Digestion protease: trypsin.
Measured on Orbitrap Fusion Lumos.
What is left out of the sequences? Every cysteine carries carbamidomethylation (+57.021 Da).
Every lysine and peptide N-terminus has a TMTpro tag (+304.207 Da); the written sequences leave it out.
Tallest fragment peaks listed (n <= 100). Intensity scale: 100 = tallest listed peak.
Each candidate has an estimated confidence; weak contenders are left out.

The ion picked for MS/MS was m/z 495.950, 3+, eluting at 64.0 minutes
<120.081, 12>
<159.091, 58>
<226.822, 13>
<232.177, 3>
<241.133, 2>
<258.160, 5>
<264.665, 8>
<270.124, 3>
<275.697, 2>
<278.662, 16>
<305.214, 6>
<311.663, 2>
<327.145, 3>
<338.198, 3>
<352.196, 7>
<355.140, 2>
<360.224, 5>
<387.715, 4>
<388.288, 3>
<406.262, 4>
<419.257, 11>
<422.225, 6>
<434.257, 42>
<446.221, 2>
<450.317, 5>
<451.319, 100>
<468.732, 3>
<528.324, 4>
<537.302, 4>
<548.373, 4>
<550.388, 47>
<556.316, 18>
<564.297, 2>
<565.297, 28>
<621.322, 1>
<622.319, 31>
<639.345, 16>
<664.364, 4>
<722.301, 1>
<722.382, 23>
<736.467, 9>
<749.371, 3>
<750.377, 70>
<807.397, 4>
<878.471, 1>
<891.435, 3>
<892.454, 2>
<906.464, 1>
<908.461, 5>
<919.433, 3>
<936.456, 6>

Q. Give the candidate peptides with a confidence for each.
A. EMGQWVK - very high

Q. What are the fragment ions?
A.
  159.091 W immonium
  275.697 y2++
  305.214 intact tag
  360.224 y3-NH3++
  406.262 a1
  434.257 b1
  451.319 y1
  537.302 a2
  550.388 y2
  565.297 b2
  622.319 b3
  722.382 a4
  736.467 y3
  750.377 b4
  908.461 a5
  919.433 b5-NH3
  936.456 b5